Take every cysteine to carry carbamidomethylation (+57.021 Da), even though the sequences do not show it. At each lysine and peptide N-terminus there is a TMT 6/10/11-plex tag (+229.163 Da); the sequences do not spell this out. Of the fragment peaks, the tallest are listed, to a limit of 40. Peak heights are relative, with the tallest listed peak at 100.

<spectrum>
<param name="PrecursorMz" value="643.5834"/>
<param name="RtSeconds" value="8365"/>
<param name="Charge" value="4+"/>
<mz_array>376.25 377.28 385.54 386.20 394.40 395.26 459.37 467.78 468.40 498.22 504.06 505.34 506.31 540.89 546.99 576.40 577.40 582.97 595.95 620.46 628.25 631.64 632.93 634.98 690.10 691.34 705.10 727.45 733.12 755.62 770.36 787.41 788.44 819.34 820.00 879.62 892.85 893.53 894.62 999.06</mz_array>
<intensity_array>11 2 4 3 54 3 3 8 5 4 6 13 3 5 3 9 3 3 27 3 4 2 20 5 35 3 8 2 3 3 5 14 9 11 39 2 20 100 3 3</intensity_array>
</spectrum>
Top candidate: REDFQMQLMTQFPNAEK
Reliability: 99%
Elemental formula: C107[13C]8H181N27[15N]2O33S2; Theoretical neutral mass: 2570.3027 Da; Error: +0.7 ppm; Bond coverage: 7 of 16; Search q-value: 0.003; From protein: Dedicator of cytokinesis protein 2 (DOCK2, Q92608); Protein positions: 1371-1387; Precursor neutral mass: 2570.304 Da
Peak assignments: 376.25 -> y1, 377.28 -> y1 iso1, 386.20 -> b1, 394.40 -> y5++, 467.78 -> y6++, 505.34 -> y2, 506.31 -> y2 iso1, 576.40 -> y3, 577.40 -> y3 iso1, 705.10 -> b9++, 770.36 -> y5-NH3, 787.41 -> y5, 788.44 -> y5 iso1, 819.34 -> b11++, 892.85 -> b12++

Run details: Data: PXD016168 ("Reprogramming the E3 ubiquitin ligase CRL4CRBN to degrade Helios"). In terms of species, the sample is from Homo sapiens. Experimental condition: run type: fraction series; strain: Jurkat; material: cells; health: T-cell acute lymphoblastic leukemia cell line; time: 4 hours; tmt channels: vehicle (DMSO) x3, ALV1 1 µM, ALV2 1 µM; fraction: 5. Proteolysis: trypsin. The fragmentation method was CID, and the measurements were made on Orbitrap Fusion Lumos. The fragment scans are low resolution (about ±0.5 m/z).